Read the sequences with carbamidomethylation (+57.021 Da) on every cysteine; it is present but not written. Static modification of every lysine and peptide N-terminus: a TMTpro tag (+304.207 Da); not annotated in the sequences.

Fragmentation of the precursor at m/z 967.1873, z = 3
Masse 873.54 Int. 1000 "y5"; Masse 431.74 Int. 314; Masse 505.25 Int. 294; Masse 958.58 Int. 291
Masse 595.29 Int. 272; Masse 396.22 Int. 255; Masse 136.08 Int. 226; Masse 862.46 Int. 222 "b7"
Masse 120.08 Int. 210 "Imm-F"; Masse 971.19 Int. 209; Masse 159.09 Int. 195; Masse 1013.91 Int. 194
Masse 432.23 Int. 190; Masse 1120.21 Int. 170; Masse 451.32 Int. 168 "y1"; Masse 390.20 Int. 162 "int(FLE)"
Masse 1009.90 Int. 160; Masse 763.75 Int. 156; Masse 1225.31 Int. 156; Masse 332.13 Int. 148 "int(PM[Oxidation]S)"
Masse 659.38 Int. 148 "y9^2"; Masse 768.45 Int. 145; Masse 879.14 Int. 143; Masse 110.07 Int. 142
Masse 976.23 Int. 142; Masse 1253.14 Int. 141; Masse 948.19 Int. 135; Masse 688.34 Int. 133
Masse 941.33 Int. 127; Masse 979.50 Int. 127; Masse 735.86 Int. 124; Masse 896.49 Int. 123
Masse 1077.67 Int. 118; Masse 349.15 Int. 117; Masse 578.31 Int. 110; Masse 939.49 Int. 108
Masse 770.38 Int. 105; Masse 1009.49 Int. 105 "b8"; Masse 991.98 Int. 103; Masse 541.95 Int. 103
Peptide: GTEAAGAM[Oxidation]FLEAIPM[Oxidation]SIPPEVK
How sure: low

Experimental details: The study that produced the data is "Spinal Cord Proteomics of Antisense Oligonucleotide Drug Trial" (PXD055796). The material is from Homo sapiens. Sample details: run type: fraction series; material: spinal cord tissue; extract: high-pH reversed-phase peptide fraction; fraction: 05. Proteins were proteolysed with trypsin. Precursors were fragmented using HCD; instrument: Orbitrap Astral.